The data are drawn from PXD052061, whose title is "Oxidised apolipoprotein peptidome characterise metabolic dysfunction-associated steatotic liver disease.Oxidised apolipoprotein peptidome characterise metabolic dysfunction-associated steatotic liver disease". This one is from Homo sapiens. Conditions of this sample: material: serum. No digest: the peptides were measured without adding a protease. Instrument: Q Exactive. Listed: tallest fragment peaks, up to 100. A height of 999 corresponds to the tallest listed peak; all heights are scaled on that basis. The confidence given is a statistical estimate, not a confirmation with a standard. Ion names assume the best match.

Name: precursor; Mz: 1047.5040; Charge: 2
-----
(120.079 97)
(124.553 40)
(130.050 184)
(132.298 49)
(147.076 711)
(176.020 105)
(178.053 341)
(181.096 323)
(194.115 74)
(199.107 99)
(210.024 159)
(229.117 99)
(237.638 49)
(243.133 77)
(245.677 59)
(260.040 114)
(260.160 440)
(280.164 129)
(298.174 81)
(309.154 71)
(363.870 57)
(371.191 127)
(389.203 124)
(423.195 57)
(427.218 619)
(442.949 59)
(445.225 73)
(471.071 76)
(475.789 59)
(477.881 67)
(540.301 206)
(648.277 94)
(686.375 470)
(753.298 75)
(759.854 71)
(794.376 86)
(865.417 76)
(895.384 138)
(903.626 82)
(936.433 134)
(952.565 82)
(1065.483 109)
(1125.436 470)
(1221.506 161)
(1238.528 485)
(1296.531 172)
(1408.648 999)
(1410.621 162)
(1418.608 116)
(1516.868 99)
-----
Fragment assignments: y1-NH3 at 130.050, y1 at 147.076, y2-NH3 at 243.133, y2 at 260.160, internal-PTV-H2O at 280.164, internal-PTV at 298.174, internal-PPN at 309.154, y3-H2O at 371.191, y3 at 389.203, internal-PPNN at 423.195, internal-DLPT at 427.218, internal-PTVEL at 540.301, y6 at 686.375, b8 at 794.376, b9 at 865.417, b11 at 1065.483, b14 at 1408.648
Peptide call: AVPPNNSNAAEDDLPTVELQ (0.90)
Modifications: none; Calculated monoisotopic mass: 2092.9913 Da; Bond coverage: 7 of 19; Protein: Coagulation factor XIII A chain (F13A1, P00488); Organism: Homo sapiens; Precursor neutral mass: 2092.993 Da; Order not fixed by the main ion series: A1-N8, A10-E11, D12-L14, P15-V17